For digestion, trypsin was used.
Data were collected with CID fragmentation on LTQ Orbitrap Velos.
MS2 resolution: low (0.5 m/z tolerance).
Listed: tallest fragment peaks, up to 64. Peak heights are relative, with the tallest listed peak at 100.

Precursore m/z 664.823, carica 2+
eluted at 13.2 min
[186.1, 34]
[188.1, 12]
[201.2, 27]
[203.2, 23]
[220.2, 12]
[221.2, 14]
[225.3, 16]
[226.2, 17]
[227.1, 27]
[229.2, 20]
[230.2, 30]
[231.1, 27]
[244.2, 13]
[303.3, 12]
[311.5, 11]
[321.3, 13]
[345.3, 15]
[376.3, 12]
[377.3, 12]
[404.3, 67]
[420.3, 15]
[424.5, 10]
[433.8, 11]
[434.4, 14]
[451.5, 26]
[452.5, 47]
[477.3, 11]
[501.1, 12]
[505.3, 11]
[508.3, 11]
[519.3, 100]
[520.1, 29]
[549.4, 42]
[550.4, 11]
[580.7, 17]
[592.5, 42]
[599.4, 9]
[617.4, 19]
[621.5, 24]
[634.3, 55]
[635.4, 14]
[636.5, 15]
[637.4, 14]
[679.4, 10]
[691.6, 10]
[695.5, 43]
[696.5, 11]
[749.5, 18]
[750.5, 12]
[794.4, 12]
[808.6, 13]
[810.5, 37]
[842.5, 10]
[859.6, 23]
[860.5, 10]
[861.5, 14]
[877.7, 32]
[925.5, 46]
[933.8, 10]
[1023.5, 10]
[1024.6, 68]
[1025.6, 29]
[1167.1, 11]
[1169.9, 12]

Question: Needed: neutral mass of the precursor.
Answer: 1327.631 Da; that is (m/z − 1.00728) times 2.

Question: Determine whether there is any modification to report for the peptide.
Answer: Yes. Reportable: an iTRAQ 8-plex tag on the N-terminus.

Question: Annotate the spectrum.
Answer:
y(3) 404.3
y(4) 519.3
y(5) 634.3
y(6) 749.5
y(7) 877.7
b(1) 452.5
b(3) 695.5
b(4) 810.5
b(5) 925.5
y(5)-NH3 617.4
a(1) 424.5
y(4) 13C 520.1
y(5) 13C 635.4
b(3) 13C 696.5

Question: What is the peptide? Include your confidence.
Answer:
1. (+304.21)-FQDDDQTR 0.95